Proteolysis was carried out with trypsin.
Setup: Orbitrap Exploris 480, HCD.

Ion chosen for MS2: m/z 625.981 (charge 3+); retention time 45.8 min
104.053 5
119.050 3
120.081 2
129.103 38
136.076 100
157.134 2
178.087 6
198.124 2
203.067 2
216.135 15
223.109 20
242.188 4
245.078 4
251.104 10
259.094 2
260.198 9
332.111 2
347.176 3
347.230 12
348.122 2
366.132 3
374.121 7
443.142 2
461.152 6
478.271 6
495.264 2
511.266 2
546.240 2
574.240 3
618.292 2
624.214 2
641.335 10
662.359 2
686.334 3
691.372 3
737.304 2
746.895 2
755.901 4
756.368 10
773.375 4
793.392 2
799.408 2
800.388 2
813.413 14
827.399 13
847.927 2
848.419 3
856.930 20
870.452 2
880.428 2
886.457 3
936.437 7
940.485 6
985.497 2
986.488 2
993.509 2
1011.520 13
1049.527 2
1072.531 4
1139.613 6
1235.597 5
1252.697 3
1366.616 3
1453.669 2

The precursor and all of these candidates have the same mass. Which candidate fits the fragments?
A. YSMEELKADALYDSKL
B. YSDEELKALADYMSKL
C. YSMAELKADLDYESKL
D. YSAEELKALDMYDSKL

B - YSDEELKALADYMSKL. Looking at matched b and y ions, we get 5 for A, 22 for B, 5 for C and 6 for D.

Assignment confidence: 90%
Peak labels: 260.198 y2, 347.230 y3, 478.271 y4, 641.335 y5, 756.368 y6, 827.399 y7, 940.485 y8, 1011.520 y9, 1139.613 y10, 1252.697 y11, 691.372 y12(2+), 755.901 y13(2+), 813.413 y14(2+), 856.930 y15(2+), 251.104 b2, 366.132 b3, 624.214 b5, 737.304 b6, 936.437 b8, 1049.527 b9, 1235.597 b11, 618.292 b11(2+), 242.188 y2-H2O, 993.509 y9-H2O, 746.895 y13-H2O(2+), 847.927 y15-H2O(2+), 848.419 y15-NH3(2+), 348.122 b3-H2O, 223.109 a2, 198.124 int SK-H2O, 203.067 int SD, 216.135 int SK, 245.078 int DE, 259.094 int EE, 332.111 int SDE, 347.176 int MSK, 374.121 int DEE, 461.152 int SDEE, 104.053 immonium M, 136.076 immonium Y